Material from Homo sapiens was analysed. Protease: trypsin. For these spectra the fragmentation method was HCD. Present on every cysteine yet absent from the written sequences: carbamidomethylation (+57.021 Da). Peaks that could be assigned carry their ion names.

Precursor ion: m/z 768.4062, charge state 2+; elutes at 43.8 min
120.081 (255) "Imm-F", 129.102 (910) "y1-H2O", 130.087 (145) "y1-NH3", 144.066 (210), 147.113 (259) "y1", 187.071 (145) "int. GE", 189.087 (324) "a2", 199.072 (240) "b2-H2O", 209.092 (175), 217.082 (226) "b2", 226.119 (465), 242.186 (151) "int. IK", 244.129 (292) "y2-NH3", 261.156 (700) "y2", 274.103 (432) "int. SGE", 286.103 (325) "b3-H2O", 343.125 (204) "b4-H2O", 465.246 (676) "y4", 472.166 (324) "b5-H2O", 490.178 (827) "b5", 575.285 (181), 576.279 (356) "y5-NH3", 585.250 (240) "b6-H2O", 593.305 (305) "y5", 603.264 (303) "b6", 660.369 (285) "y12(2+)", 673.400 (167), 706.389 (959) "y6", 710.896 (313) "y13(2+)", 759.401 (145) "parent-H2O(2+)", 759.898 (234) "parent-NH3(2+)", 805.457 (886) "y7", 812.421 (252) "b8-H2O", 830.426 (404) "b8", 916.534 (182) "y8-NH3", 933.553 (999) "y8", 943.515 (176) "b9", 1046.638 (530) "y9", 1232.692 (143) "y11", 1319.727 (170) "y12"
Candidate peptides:
1) DTSGEIKVLQGFNK | 99%
Chemical formula: C67H110N18O23
Explained intensity: 92%
Source protein: Golgi-associated PDZ and coiled-coil motif-containing protein (GOPC, Q9HD26)
Residues: 410-423
Species: Homo sapiens